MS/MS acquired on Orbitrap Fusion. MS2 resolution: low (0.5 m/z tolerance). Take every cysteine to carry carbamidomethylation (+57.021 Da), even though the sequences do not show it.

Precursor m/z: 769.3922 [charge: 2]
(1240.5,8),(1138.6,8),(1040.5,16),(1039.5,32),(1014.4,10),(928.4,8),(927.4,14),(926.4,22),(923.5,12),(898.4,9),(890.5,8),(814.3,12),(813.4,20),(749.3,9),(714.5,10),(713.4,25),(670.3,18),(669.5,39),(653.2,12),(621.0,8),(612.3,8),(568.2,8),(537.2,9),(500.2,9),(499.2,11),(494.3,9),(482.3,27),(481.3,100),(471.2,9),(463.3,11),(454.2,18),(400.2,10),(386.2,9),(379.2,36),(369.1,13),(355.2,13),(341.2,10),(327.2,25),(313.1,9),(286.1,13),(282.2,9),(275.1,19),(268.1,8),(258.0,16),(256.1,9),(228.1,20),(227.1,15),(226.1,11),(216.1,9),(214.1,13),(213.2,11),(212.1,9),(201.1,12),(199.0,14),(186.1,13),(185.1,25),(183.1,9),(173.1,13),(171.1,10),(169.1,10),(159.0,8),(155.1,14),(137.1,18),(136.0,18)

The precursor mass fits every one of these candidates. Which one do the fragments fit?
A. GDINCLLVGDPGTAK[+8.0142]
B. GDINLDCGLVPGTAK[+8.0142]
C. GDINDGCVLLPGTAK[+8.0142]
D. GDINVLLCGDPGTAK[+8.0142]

Option D.

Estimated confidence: secure
Peak assignments: 481.3 y5, 1039.5 y10, 327.2 y3, 926.4 y9, 813.4 y8, 1040.5 y10 isotope, 258.0 a3, 927.4 y9 isotope, 155.1 y1, 286.1 b3, 173.1 b2, 814.3 y8 isotope, 653.2 y7, 226.1 y2, 499.2 b5, 400.2 b4, 471.2 a5, 612.3 b6, 1138.6 y11, 268.1 b3-H2O